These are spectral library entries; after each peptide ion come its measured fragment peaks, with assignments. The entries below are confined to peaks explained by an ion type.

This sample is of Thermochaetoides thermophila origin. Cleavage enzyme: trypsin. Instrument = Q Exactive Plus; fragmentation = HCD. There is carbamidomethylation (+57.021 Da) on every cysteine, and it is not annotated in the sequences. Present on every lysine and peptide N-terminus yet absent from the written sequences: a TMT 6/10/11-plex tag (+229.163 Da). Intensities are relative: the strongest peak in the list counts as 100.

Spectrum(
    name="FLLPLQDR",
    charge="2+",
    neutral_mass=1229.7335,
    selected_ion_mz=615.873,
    peaks={120.08: (15.5, "immonium F"), 158.09: (6.8, "y1-17"), 175.12: (70.1, "y1"), 230.17: (53.6, "intact tag"), 339.20: (10.4, "internal PLQ"), 349.24: (13.4, "a1"), 377.24: (38.3, "b1"), 401.18: (8.1, "y3-17"), 454.23: (10.1, "internal PLQD"), 462.33: (8.8, "a2"), 490.32: (56.5, "b2"), 575.41: (6.8, "a3"), 603.41: (100.0, "b3"), 611.31: (14.2, "y5-17"), 628.34: (46.3, "y5"), 741.42: (30.1, "y6"), 813.54: (27.9, "b5"), 854.51: (35.6, "y7"), 941.60: (8.9, "b6"), 1056.63: (32.1, "b7")}
)
Probability: 99%

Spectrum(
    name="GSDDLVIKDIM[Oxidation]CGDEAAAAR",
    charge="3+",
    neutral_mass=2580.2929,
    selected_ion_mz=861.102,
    peaks={175.12: (6.3, "y1"), 230.17: (11.1, "intact tag"), 459.27: (2.9, "y5"), 489.25: (5.5, "b3"), 588.31: (8.2, "y6"), 604.28: (9.6, "b4"), 643.89: (3.9, "b8^2"), 701.40: (16.9, "b9^2"), 757.94: (7.6, "b10^2"), 760.36: (2.3, "y8"), 816.43: (5.8, "b6"), 839.77: (100.0, "prec-64^3"), 855.10: (6.6, "prec-18^3"), 920.39: (3.3, "y9"), 997.50: (2.3, "b14^2"), 1003.42: (3.3, "y10-64"), 1204.09: (3.4, "b19^2")}
)
Probability: 99%

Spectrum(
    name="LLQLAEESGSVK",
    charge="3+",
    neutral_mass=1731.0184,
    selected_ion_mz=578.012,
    peaks={102.05: (11.4, "immonium E"), 201.09: (15.0, "internal AE"), 230.17: (11.0, "intact tag"), 241.08: (9.0, "internal EE-18"), 259.09: (12.6, "internal EE"), 330.13: (4.3, "internal AEE"), 343.25: (8.3, "b1"), 376.27: (92.2, "y1"), 456.34: (18.7, "b2"), 475.34: (40.1, "y2"), 562.38: (36.3, "y3"), 584.40: (100.0, "b3"), 601.39: (5.7, "y4-18"), 619.40: (67.9, "y4"), 669.48: (6.0, "a4"), 688.42: (9.7, "y5-18"), 697.48: (94.2, "b4"), 706.43: (58.3, "y5"), 768.52: (71.4, "b5"), 817.46: (10.1, "y6-18"), 835.47: (20.5, "y6"), 869.56: (4.4, "a6"), 897.56: (48.8, "b6"), 946.50: (6.8, "y7-18"), 964.51: (12.8, "y7"), 1026.60: (14.9, "b7"), 1239.68: (6.4, "b10-18")}
)
Probability: 99%